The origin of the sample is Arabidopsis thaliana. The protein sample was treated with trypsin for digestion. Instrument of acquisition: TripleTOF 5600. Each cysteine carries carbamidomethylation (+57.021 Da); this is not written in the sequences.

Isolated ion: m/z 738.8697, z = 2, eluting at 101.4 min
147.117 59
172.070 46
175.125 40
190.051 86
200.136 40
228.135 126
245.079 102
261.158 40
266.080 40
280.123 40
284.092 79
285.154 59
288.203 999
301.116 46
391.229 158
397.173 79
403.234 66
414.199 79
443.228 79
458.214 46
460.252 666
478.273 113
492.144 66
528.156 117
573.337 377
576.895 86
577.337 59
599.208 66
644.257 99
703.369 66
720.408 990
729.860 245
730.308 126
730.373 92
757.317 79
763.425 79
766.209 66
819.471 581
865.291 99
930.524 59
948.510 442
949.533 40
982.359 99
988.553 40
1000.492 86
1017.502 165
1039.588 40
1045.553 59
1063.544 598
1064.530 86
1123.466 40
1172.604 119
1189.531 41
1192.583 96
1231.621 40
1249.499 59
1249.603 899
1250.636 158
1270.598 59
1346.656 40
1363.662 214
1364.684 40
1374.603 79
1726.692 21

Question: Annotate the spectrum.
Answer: 172.070 (int NG), 200.136 (a2), 228.135 (b2), 245.079 (int ED), 261.158 (int FI), 285.154 (b3), 288.203 (y2), 301.116 (int NGE), 397.173 (b4-17), 403.234 (y3), 414.199 (b4), 443.228 (y4-17), 460.252 (y4), 573.337 (y5), 703.369 (y6-17), 720.408 (y6), 729.860 (precursor-18^2), 819.471 (y7), 948.510 (y8), 1017.502 (b9), 1063.544 (y9), 1189.531 (b11), 1192.583 (y10), 1249.603 (y11), 1363.662 (y12)

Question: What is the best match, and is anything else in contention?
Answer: INGEDEVFIGDIR
Posterior probability: 99%

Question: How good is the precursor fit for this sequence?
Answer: Calculation gives m/z 738.8701, hence an error of -0.5 ppm.

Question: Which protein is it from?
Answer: Uncharacterized protein At2g37660, chloroplastic (At2g37660, O80934), residues 118 to 130 (not unique: other genes encoding it, 3).

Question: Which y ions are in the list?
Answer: y2, y3, y4, y5, y6, y7, y8, y9, y10, y11 and y12.

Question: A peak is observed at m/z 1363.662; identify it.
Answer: That peak, m/z 1363.662, is y12: the last 12 residues (NGEDEVFIGDIR), charge 1+.